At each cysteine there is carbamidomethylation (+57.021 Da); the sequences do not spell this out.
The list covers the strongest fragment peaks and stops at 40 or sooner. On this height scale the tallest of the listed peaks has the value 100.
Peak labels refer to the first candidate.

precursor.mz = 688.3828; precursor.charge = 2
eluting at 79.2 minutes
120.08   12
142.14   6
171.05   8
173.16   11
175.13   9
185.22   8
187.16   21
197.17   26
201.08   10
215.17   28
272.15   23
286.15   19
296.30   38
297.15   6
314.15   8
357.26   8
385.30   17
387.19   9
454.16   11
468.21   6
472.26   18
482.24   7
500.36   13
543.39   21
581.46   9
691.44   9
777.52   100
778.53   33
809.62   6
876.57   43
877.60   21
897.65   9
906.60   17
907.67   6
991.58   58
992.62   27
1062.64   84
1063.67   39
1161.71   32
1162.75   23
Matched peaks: 120.08: Imm-F | 175.13: y1+ | 187.16: a2+ | 197.17: b2-H2O+ | 215.17: b2+ | 272.15: y2+ | 286.15: a3+ | 296.30: b3-H2O+ | 314.15: b3+ | 357.26: a4+ | 385.30: y3+ or b4+ | 472.26: y4+ | 482.24: b5-H2O+ | 500.36: b5+ | 543.39: y5+ | 581.46: y11++ or b6-H2O+ | 777.52: y7+ | 778.53: y7+ iso1 | 876.57: y8+ | 877.60: y8+ iso1 | 991.58: y9+ | 992.62: y9+ iso1 | 1062.64: y10+ | 1063.67: y10+ iso1 | 1161.71: y11+ | 1162.75: y11+ iso1
Sequence: LTVADVSFASLPR 99%
Modifications: none
Formula: C62H102N16O19
Bond coverage: 9 of 12

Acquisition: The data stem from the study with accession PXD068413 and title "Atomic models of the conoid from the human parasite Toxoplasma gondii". Material from Toxoplasma gondii was analysed. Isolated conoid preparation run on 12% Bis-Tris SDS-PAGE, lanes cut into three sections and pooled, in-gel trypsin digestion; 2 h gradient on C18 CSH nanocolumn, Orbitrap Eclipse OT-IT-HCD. Digestion was done with trypsin. Mass spectrometer: Orbitrap Eclipse. Low-resolution MS/MS; allow 0.5 m/z on fragment masses.